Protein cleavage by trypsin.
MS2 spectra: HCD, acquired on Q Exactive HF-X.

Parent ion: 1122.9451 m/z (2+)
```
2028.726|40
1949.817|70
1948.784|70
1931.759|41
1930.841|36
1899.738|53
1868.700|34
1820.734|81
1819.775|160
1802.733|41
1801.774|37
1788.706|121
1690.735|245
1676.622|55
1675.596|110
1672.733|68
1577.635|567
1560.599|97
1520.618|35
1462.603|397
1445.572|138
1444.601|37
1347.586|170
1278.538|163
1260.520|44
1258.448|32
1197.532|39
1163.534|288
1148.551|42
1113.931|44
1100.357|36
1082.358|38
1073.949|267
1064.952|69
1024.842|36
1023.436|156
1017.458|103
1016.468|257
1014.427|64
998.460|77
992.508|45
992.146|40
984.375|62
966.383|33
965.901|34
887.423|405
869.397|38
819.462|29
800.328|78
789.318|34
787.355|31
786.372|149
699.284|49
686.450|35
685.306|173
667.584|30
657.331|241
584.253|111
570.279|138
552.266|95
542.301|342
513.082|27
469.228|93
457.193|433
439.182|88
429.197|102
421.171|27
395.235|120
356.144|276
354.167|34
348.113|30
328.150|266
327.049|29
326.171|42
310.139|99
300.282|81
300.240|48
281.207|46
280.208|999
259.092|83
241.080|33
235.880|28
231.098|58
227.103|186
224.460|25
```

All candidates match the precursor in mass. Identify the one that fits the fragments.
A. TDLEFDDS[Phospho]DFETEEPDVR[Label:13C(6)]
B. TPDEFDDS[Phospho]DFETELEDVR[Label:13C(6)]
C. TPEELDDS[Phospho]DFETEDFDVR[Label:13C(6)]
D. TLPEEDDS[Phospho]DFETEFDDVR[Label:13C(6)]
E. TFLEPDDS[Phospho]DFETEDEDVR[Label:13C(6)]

TPEELDDS[Phospho]DFETEDFDVR[Label:13C(6)], labeled C. Totals of matched b and y ions: 2 for A, 5 for B, 18 for C, 15 for D and 4 for E.

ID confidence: high
Ions assigned:
| m/z | ion |
|---|---|
| 280.21 | y2 |
| 395.24 | y3 |
| 542.30 | y4 |
| 657.33 | y5 |
| 786.37 | y6 |
| 887.42 | y7 |
| 1016.47 | y8 |
| 1163.53 | y9 |
| 1445.57 | y11 |
| 1560.60 | y12 |
| 1675.60 | y13 |
| 1788.71 | y14 |
| 328.15 | b3 |
| 457.19 | b4 |
| 570.28 | b5 |
| 685.31 | b6 |
| 800.33 | b7 |
| 1082.36 | b9 |
| 998.46 | y8-H2O |
| 1347.59 | y11-H3PO4 |
| 1462.60 | y12-H3PO4 |
| 1577.64 | y13-H3PO4 |
| 789.32 | y13-H3PO4 2+ |
| 1690.74 | y14-H3PO4 |
| 1819.78 | y15-H3PO4 |
| 1899.74 | y15-H2O |
| 1023.44 | y17-H3PO4 2+ |
| 310.14 | b3-H2O |
| 439.18 | b4-H2O |
| 552.27 | b5-H2O |
| 984.38 | b9-H3PO4 |
| 429.20 | a4 |
| 1073.95 | precursor-H3PO4 2+ |
| 1113.93 | precursor-H2O 2+ |
| 227.10 | internal-PE |
| 231.10 | internal-ET |
| 241.08 | internal-EE-H2O |
| 259.09 | internal-EE |
| 356.14 | internal-PEE |
| 469.23 | internal-PEEL |
| 584.25 | internal-PEELD |
| 699.28 | internal-PEELDD |